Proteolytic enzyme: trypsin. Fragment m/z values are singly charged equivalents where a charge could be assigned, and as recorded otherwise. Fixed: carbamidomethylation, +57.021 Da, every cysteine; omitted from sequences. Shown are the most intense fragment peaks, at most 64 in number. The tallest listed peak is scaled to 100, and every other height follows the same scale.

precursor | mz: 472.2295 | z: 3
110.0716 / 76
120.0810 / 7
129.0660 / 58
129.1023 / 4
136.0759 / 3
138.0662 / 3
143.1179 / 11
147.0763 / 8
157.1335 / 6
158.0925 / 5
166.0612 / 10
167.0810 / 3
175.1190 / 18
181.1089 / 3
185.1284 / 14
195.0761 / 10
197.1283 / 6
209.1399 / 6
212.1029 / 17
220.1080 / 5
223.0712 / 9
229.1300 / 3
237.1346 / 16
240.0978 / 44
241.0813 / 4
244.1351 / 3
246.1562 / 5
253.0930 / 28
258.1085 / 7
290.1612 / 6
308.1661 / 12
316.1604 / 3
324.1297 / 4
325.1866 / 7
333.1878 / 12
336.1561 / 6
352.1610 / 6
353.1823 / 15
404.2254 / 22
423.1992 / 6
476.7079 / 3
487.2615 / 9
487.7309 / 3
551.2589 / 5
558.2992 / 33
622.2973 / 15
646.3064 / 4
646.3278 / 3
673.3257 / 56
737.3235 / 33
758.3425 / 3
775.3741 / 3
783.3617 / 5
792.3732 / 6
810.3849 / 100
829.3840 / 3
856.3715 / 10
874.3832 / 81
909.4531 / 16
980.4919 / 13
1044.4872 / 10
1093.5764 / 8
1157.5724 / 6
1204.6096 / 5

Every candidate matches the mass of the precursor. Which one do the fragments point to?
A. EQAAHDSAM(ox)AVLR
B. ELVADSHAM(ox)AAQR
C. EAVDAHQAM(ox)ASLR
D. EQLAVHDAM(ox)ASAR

Option: D; peptide: EQLAVHDAM(ox)ASAR. Matched b and y ions per candidate: 3 for A, 1 for B, 1 for C and 11 for D.

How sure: 99%
Marked peaks: y1 at 175.1190; y2 at 246.1562; y3 at 333.1878; y4 at 404.2254; y5 at 551.2589; y6 at 622.2973; y7 at 737.3235; y8 at 874.3832; y10 at 1044.4872; y11 at 1157.5724; b2 at 258.1085; y1-NH3 at 158.0925; y2-NH3 at 229.1300; y3-NH3 at 316.1604; y5-CH4SO at 487.2615; y6-CH4SO at 558.2992; y7-CH4SO at 673.3257; y8-CH4SO at 810.3849; y8-H2O at 856.3715; y9-CH4SO at 909.4531; y10-CH4SO at 980.4919; y11-CH4SO at 1093.5764; b2-H2O at 240.0978; b2-NH3 at 241.0813; b3-H2O at 353.1823; b7-H2O at 775.3741; internal-LA-CO at 157.1335; internal-LA at 185.1284; internal-VH-CO at 209.1399; internal-VH at 237.1346; internal-HD at 253.0930; internal-HDA at 324.1297; internal-VHD at 352.1610; internal-AVHD at 423.1992; imm H at 110.0716